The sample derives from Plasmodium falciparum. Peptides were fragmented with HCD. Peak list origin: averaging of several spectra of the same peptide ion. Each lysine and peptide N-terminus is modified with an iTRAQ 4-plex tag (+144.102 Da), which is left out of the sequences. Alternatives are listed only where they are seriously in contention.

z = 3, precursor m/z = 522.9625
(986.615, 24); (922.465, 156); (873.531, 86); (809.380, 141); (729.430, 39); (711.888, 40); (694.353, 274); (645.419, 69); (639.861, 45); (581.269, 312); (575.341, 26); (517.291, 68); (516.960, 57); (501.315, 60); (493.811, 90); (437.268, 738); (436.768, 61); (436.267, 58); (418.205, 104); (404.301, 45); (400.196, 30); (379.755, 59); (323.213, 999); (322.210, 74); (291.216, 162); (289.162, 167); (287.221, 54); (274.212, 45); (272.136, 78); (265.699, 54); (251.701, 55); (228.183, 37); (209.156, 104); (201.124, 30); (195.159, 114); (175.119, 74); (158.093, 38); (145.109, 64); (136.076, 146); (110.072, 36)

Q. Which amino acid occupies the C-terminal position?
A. The residue is arginine (R).

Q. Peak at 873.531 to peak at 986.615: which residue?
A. The gap is 113.084, which matches leucine or isoleucine (L/I), residue mass 113.084.

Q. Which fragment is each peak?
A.
y1	175.119
y2	289.162
y3	418.205
y4	581.269
y5	694.353
y6	809.380
y7	922.465
b1^2	209.156
b2^2	265.699
b3	645.419
b3^2	323.213
b4^2	379.755
b5	873.531
b5^2	437.268
b6	986.615
b6^2	493.811
b7^2	575.341
b8^2	639.861
y1-NH3	158.093
y2-NH3	272.136
y3-H2O	400.196
prec-H2O^3	516.960
prec-NH3^3	517.291
immonium Y	136.076
cleaved tag	145.109

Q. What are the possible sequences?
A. KLDLDLYENR
Assignment confidence: 99%

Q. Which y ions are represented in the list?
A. y1, y2, y3, y4, y5, y6 and y7.